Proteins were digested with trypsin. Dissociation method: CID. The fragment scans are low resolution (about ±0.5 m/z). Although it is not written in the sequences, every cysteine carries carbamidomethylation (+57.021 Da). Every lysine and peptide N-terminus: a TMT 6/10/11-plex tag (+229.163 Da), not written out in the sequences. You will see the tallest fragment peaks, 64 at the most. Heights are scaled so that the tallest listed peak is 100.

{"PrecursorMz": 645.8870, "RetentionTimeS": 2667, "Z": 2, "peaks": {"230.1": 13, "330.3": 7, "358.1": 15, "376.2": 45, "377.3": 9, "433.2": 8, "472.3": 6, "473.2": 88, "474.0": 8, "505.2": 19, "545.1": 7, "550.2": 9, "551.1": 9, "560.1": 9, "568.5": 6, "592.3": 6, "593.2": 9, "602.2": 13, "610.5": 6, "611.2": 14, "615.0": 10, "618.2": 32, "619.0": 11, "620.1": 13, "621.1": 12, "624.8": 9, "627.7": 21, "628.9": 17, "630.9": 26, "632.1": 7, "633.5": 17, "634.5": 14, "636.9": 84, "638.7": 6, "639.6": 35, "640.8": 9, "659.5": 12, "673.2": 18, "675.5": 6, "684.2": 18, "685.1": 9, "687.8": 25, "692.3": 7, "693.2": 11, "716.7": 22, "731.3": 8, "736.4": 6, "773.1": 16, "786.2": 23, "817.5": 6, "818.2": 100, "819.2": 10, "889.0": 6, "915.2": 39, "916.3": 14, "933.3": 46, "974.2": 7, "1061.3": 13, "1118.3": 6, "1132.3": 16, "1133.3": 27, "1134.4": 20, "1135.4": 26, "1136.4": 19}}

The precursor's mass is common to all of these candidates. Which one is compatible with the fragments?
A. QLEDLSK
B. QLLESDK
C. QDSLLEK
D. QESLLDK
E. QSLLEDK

C, that is, QDSLLEK. b and y ion matches: 4 for A, 4 for B, 12 for C, 5 for D and 5 for E.

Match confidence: 0.98
Annotation:
376.2: y1+
505.2: y2+
618.2: y3+
731.3: y4+
818.2: y5+
933.3: y6+
358.1: b1+
473.2: b2+
560.1: b3+
673.2: b4+
786.2: b5+
915.2: b6+
330.3: a1+
636.9: precursor-H2O++
377.3: y1+ isotope
474.0: b2+ isotope
619.0: y3+ isotope
819.2: y5+ isotope
916.3: b6+ isotope